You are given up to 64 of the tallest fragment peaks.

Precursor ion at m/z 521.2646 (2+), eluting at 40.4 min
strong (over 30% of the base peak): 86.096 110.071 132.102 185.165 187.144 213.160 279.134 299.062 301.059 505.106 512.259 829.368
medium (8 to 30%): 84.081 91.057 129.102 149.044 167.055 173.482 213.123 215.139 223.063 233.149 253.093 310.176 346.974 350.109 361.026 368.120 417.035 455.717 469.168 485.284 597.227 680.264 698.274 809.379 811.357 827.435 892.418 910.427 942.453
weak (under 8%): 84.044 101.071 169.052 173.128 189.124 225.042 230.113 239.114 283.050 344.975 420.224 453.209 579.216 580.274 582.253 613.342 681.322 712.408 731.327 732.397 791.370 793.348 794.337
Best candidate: VLDDHTQTL
Estimated probability: 99%
Mods: none | Matched intensity: 50% | Taxon: Homo sapiens | Precursor neutral mass: 1040.515 Da | Residues whose order the peaks leave open: D3-H5
Interpreted peaks:
  84.044 Q-NH3 immonium
  86.096 L/I immonium
  101.071 Q immonium
  110.071 H immonium
  132.102 y1
  185.165 a2
  213.160 b2
  215.139 y2-H2O
  230.113 TQ internal
  233.149 y2
  239.114 HT internal
  253.093 DH internal
  310.176 b3-H2O
  368.120 DDH internal
  455.717 b8^2+
  469.168 DDHT internal
  512.259 precursor-H2O^2+
  580.274 b5
  681.322 b6
  791.370 b7-H2O
  809.379 b7
  811.357 y7-H2O
  829.368 y7
  892.418 b8-H2O
  910.427 b8
  942.453 y8
Likely co-fragmented peptide: TLDVQPNRV, 2+, precursor 521.29. Ions: y4 485.284, y5 613.342, y6 712.408, y7 827.435

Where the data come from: Source species: Homo sapiens. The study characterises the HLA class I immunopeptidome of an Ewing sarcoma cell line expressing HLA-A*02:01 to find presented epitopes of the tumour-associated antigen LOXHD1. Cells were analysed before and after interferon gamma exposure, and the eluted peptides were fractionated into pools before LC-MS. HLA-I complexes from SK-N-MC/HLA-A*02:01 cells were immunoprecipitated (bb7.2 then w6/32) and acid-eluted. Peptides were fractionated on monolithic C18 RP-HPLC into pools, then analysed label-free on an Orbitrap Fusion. Sample conditions: run type: fraction series; strain: SK-N-MC expressing HLA-A*02:01; material: cells; health: Ewing sarcoma; treatment: interferon gamma; dose: 100 IU/mL; time: 24 h; extract: HLA class I peptides (bb7.2 immunoprecipitation); fraction: 1. Enzyme: none (no digestion step). Run on Orbitrap Fusion, fragmented with HCD.